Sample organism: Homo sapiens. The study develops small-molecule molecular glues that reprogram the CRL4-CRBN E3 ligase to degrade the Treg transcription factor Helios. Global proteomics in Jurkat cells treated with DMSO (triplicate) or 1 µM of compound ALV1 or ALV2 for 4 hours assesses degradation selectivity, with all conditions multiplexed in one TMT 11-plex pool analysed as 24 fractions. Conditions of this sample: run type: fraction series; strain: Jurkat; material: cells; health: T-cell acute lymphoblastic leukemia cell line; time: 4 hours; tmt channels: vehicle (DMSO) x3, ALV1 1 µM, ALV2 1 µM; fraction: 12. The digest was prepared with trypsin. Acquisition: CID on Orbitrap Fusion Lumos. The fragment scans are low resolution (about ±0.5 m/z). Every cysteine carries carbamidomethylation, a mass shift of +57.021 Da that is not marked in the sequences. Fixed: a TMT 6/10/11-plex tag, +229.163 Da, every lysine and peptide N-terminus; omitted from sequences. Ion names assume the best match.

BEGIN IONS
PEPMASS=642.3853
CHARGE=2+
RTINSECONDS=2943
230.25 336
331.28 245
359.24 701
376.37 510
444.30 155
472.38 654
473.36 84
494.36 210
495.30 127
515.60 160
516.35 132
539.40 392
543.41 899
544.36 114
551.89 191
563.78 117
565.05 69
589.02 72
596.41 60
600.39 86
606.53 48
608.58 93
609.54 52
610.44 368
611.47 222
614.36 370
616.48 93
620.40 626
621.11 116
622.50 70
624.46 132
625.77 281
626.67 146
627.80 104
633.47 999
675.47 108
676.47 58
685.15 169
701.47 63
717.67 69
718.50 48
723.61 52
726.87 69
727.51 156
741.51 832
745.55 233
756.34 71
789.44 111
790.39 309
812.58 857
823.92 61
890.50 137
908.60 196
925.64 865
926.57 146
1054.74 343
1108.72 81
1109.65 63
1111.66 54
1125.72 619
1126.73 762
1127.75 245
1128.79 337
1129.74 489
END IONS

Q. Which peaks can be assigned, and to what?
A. 633.47 (prec-H2O 2+); 543.41 (b3); 925.64 (y6); 812.58 (y5); 741.51 (y4); 359.24 (b1); 472.38 (b2); 376.37 (y1); 539.40 (y2); 331.28 (a1); 745.55 (b5); 908.60 (b6); 727.51 (b5-H2O); 444.30 (a2); 926.57 (y6 13C); 890.50 (b6-H2O); 544.36 (b3 13C); 616.48 (a4); 473.36 (b2 13C); 622.50 (y3-H2O); 723.61 (y4-H2O)

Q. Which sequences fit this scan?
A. ELATTYK
Confidence: 0.95